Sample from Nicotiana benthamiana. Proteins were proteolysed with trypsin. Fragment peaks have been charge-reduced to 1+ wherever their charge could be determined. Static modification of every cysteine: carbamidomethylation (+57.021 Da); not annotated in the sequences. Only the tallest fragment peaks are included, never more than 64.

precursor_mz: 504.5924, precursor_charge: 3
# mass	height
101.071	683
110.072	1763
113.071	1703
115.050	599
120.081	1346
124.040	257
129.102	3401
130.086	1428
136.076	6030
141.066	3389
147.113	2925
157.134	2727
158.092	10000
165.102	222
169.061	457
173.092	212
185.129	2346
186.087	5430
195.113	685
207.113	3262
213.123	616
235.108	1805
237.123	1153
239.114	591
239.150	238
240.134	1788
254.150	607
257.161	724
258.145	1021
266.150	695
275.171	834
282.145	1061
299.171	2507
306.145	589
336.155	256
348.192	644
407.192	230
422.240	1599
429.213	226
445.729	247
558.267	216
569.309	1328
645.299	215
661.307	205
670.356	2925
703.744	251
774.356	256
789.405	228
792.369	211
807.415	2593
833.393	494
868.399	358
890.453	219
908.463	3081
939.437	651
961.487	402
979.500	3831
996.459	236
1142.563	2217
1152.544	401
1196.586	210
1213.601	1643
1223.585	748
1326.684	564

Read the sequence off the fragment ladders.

Converting the precursor at m/z 504.5924 (3+) to neutral mass gives 1510.755 Da.

y ions: C-terminus first, starting mass water plus a proton (19.018):
y1 147.113: +128.095 = K
y2 275.171: +128.058 = Q
y3 422.240: +147.069 = F
y4 569.309: +147.069 = F
y5 670.356: +101.047 = T
y6 807.415: +137.059 = H
y7 908.463: +101.048 = T
y8 979.500: +71.037 = A
y9 1142.563: +163.063 = Y
y10 1213.601: +71.038 = A
y11 1326.684: +113.083 = L/I
Interval from the last y ion to the full peptide (MH+): 185.08 = a gap, perhaps A + N, or G + Q

The b-ion series, read from the N-terminus, with a start of 1.007 (one proton):
b2 186.087: +185.080 = a gap, perhaps A + N, or G + Q
b3 299.171: +113.084 = L/I

Together the steps give (185.080 Da)LAYATHTFFQK, with each open stretch written as its mass. I and L are not distinguished.

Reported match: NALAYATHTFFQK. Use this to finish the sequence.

185.080 = NA (calculated 185.080)
Whole peptide: calculated 1510.757 Da, measured 1510.755.

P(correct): 99%
Assignments:
101.071: immonium Q
110.072: immonium H
120.081: immonium F
129.102: y1-H2O
130.086: y1-NH3
136.076: immonium Y
147.113: y1
157.134: internal-AL-CO
158.092: a2
169.061: b2-NH3
173.092: internal-AT
185.129: internal-AL
186.087: b2
207.113: internal-AY-CO
235.108: internal-AY
239.114: internal-TH
257.161: y2-H2O
258.145: y2-NH3
275.171: y2
282.145: b3-NH3
299.171: b3
306.145: internal-AYA
336.155: internal-YAT
348.192: internal-LAY
407.192: internal-AYAT
422.240: y3
445.729: y7-H2O^2+
569.309: y4
670.356: y5
789.405: y6-H2O
807.415: y6
890.453: y7-H2O
908.463: y7
961.487: y8-H2O
979.500: y8
1142.563: y9
1213.601: y10
1326.684: y11